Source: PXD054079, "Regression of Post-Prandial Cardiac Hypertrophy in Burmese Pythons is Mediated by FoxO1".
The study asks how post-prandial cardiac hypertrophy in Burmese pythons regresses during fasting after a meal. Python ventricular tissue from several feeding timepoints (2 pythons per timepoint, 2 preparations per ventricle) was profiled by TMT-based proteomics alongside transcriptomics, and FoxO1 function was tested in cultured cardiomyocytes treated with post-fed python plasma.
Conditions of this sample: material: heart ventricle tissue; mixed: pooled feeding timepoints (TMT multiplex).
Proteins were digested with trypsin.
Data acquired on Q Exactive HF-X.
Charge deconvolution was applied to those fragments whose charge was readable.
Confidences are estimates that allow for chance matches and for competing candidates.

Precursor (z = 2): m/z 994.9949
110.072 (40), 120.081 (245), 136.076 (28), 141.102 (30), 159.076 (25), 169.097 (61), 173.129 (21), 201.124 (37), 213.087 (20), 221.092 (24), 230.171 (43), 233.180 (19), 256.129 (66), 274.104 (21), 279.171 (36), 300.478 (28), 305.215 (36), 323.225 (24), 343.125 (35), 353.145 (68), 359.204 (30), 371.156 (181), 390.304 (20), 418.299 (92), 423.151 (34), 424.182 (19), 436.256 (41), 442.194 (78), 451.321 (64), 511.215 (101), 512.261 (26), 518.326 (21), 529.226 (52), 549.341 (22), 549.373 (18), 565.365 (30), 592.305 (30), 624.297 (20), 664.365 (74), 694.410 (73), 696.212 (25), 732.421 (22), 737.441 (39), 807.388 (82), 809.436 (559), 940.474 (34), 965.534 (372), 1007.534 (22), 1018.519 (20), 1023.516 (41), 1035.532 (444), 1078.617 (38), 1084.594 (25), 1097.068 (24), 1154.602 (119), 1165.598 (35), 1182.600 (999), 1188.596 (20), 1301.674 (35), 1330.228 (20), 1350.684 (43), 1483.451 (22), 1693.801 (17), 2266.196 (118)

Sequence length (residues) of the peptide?
Peptide length = 15 residues.

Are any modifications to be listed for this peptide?
Yes, the peptide has a TMTpro tag on the N-terminus.

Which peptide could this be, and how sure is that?
(+304.21)-LFEDPEFPASDASLF, probability 99%

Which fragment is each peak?
b7: 1182.60
b4: 809.44
b6: 1035.53
imm(F): 120.08
internal-PASD: 371.16
a7: 1154.60
b1: 418.30
y8: 807.39
internal-PASDA: 442.19
b3: 694.41
internal-PAS: 256.13
internal-PA: 169.10
internal-PASDAS: 529.23
b9: 1350.68
internal-SL: 201.12
tag ion: 305.22
y2: 279.17
b2: 565.37
internal-PA-CO: 141.10
internal-AS: 159.08
a6: 1007.53
internal-ASD: 274.10
internal-SL-CO: 173.13
a1: 390.30
internal-DP: 213.09